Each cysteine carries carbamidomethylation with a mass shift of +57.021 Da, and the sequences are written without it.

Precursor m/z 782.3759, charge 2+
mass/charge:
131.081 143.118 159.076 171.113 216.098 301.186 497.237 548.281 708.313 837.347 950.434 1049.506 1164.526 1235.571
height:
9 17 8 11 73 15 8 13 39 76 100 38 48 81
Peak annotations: 548.281 -> y6; 708.313 -> y7; 837.347 -> y8; 950.434 -> y9; 1049.506 -> y10; 1164.526 -> y11; 1235.571 -> y12; 159.076 -> b2; 216.098 -> b3; 497.237 -> b6-H2O; 131.081 -> a2; 143.118 -> internal GL-CO; 171.113 -> internal GL
Match: SAGLADVLECATGGSR (0.99)
Elemental formula: C62H106N20O25S | Calculated mass: 1562.7359 Da | Mass error: +0.9 ppm | Share of listed intensity explained: 97% | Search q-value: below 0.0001 | Observed mass: 1562.737 Da | Order not shown by the fragments: S1-A2, A11-R16

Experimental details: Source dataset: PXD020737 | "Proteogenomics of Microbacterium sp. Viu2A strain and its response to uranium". Derived from Microbacterium sp. Sample conditions: strain: Viu2A. The protease used was trypsin. Which instrument? Q Exactive HF.